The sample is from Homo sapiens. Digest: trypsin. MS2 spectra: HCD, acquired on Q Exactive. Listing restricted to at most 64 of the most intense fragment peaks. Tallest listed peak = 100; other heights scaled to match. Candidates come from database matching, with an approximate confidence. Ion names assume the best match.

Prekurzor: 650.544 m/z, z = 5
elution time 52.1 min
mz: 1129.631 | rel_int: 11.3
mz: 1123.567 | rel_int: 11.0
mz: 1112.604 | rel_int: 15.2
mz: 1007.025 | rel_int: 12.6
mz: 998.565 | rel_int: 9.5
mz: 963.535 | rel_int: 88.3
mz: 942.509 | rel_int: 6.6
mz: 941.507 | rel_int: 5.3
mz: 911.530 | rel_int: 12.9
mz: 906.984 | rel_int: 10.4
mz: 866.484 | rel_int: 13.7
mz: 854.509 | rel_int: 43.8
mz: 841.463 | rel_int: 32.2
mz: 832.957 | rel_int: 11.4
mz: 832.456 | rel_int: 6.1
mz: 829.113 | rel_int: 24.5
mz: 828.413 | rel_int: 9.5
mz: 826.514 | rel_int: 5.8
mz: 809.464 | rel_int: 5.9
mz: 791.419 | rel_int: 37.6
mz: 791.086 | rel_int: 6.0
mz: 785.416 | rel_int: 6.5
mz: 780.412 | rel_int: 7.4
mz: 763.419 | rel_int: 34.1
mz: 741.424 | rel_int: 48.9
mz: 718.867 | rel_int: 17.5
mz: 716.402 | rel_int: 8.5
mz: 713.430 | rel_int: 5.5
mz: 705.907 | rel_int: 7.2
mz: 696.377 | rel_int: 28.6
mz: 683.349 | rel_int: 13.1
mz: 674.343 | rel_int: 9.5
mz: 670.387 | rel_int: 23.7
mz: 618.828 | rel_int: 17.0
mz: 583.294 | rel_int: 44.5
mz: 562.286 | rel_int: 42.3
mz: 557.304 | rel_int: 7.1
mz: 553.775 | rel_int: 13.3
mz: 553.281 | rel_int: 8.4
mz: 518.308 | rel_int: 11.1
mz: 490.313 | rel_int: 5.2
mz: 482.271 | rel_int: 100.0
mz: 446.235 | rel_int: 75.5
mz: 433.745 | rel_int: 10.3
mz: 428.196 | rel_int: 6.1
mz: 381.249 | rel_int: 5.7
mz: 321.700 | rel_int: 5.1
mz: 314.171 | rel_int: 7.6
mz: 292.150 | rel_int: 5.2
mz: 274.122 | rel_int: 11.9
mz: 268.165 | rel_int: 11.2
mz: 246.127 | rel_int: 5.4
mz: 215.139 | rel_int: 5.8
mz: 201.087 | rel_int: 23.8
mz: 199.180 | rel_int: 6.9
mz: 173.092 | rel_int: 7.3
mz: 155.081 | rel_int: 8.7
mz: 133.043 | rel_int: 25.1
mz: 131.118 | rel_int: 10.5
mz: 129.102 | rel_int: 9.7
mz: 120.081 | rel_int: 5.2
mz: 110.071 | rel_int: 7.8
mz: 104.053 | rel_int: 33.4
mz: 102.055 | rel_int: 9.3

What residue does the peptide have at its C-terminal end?
Arginine [R].

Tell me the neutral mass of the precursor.
Take the m/z, subtract 1.00728, multiply what remains by 5, and you get 3247.684 Da.

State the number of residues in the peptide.
Peptide length = 31 residues.

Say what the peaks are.
446.235 y4; 583.294 y5 +H; 292.150 y5²⁺; 696.377 y6 +L; 809.464 y7 +L; 866.484 y8 +G; 433.745 y8²⁺; 963.535 y9 +P; 482.271 y9²⁺; 1123.567 y10 +C[Carbamidomethyl]; 562.286 y10²⁺; 618.828 y11²⁺ +L; 683.349 y12²⁺ +E; 718.867 y13²⁺ +A; 557.304 b5; 670.387 b6 +L; 741.424 b7 +A; 854.509 b8 +L; 911.530 b9 +G; 998.565 b10 +S; 1112.604 b11 +N; 705.907 b14²⁺ +KLG; 763.419 b15²⁺ +D; 841.463 b17²⁺ +VG; 906.984 b18²⁺ +M; 942.509 b19²⁺ +A; 1007.025 b20²⁺ +E; 553.281 y10-H2O²⁺; 553.775 y10-NH3²⁺; 674.343 y12-H2O²⁺; 832.456 b17-H2O²⁺; 832.957 b17-NH3²⁺; 713.430 a7; 826.514 a8; 155.081 int PG; 173.092 int AE-CO; 201.087 int AE; 246.127 int LC[Carbamidomethyl]-CO; 268.165 int PGL; 274.122 int LC[Carbamidomethyl]; 314.171 int ELA; 381.249 int PGLL; 428.196 int LC[Carbamidomethyl]PG; 518.308 int PGLLH; 102.055 immonium E; 104.053 immonium M; 110.071 immonium H; 133.043 immonium C(cam)

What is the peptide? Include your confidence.
ASLRELALGSNKLGDVGMAELC[Carbamidomethyl]PGLLHPSSR
Estimated probability: 99%

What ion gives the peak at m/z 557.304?
Ion b5 is the peak at m/z 557.304: the first 5 residues (ASLRE), charge 1+.